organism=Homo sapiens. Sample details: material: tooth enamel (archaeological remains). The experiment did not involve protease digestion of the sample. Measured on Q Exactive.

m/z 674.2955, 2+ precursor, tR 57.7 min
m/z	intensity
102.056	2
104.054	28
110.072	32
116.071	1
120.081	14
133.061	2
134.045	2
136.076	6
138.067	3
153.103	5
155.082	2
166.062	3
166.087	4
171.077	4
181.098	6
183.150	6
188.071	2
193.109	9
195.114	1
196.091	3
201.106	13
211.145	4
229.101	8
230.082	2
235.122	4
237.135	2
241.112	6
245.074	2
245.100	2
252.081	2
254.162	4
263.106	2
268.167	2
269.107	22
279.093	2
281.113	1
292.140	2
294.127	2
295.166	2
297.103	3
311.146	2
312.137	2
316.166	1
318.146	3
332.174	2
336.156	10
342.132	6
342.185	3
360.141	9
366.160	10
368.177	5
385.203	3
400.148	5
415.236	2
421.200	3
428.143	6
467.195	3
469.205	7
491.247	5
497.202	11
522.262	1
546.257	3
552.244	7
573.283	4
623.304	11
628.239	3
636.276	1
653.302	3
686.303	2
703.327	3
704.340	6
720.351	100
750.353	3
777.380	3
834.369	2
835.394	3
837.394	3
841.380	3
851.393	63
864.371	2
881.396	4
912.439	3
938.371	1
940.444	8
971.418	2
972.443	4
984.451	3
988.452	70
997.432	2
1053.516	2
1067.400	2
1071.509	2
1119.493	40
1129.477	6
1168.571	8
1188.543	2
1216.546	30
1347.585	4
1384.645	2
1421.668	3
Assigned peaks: 166.087 is y1 +F, 467.195 is y4 +M[Oxidation]PG, 623.304 is y5 +R, 720.351 is y6 +P, 851.393 is y7 +M, 988.452 is y8 +H, 1119.493 is y9 +M, 1216.546 is y10 +P, 229.101 is b2 +MP, 360.141 is b3 +M, 497.202 is b4 +H, 628.239 is b5 +M, 881.396 is b7 +PR, 703.327 is y6-17, 834.369 is y7-17, 971.418 is y8-17, 342.132 is b3-18, 864.371 is b7-17, 201.106 is a2, 469.205 is a4, 1347.585 is precursor, 155.082 is int(PG), 241.112 is int(MH-28), 254.162 is int(PR), 269.107 is int(MH), 366.160 is int(PMH), 385.203 is int(MPR), 400.148 is int(MHM), 522.262 is int(HMPR), 750.353 is int(PMHMPR), 104.054 is Imm-M, 110.072 is Imm-H, 120.081 is Imm-F
Rank 1: MPMHMPRM[Oxidation]PGF [0.60]; else MPMHMPRMP[Oxidation]GF [0.35]
Localization is not certain.
Protein match: Enamelin (ENAM, Q9NRM1) | Residues: 40-50